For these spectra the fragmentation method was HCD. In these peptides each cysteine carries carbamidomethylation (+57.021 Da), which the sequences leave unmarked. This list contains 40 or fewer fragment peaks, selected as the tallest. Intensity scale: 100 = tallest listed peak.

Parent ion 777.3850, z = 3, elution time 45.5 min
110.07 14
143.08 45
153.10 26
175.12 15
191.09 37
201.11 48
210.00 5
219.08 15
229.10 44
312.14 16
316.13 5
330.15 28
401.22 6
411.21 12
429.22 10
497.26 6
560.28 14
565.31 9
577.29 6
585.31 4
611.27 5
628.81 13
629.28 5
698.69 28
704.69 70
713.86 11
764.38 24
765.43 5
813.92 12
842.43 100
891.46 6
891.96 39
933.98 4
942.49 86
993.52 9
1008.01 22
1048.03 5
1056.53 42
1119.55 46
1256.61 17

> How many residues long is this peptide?
Its length is 22 residues.

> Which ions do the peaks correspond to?
y(1) +R at 175.12, y(5) at 577.29, y(8) +NSI at 891.46, y(10) +PM at 1119.55, y(10)++ at 560.28, y(11) +H at 1256.61, y(11)++ at 628.81, y(13)++ +GI at 713.86, y(14)++ +T at 764.38, y(15)++ +V at 813.92, y(16)++ +G at 842.43, y(17)++ +V at 891.96, y(18)++ +T at 942.49, y(19)++ +M at 1008.01, y(20)++ +P at 1056.53, y(20)+++ at 704.69, b(2) +SM at 219.08, b(3) +P at 316.13, y(18)-NH3++ at 933.98, y(20)-NH3++ at 1048.03, b(6)-H2O at 629.28, a(2) at 191.09, int. MP-CO at 201.11, int. MP at 229.10, int. PMT-H2O at 312.14, int. PMT at 330.15, int. PMTV at 429.22, int. PMTVGV at 585.31, imm(H) at 110.07

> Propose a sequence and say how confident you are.
* SMPMTVGVTGIHPMNSISSLDR	0.99